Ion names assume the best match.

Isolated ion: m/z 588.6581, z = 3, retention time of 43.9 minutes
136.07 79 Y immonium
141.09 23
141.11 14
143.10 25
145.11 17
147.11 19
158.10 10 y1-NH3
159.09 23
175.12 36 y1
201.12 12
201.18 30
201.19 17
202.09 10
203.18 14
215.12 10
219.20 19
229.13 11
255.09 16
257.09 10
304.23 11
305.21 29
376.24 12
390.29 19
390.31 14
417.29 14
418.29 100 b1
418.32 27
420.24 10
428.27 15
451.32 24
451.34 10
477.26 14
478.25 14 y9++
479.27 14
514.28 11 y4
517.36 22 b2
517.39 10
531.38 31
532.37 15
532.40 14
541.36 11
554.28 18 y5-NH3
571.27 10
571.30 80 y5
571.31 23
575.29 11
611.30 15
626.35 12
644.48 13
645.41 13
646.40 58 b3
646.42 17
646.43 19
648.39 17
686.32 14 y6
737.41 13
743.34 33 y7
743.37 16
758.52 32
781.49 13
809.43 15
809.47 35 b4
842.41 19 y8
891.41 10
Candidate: [+304.2054]-IVEYLVGDGPQNR
How sure: 0.99
Molecular formula: C71[13C]7H126N21[15N]O24
Theoretical neutral mass: 1762.9521 Da
Mass error: +0.2 ppm
Share of listed intensity explained: 39%
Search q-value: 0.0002
Protein: Endoplasmic reticulum junction formation protein lunapark (LNPK, A0ABI7Z4Z3)
Location: 259-271
Taxon: Felis catus
Observed mass: 1762.952 Da
Residues the ladder does not order: P10-N12

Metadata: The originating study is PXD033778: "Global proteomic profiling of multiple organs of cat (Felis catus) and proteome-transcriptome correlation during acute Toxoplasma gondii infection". The sample originates from Felis catus. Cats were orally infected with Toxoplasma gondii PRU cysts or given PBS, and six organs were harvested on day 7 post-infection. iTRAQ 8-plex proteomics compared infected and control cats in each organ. Digestion of the proteins employed trypsin. Acquisition was done on TripleTOF 5600.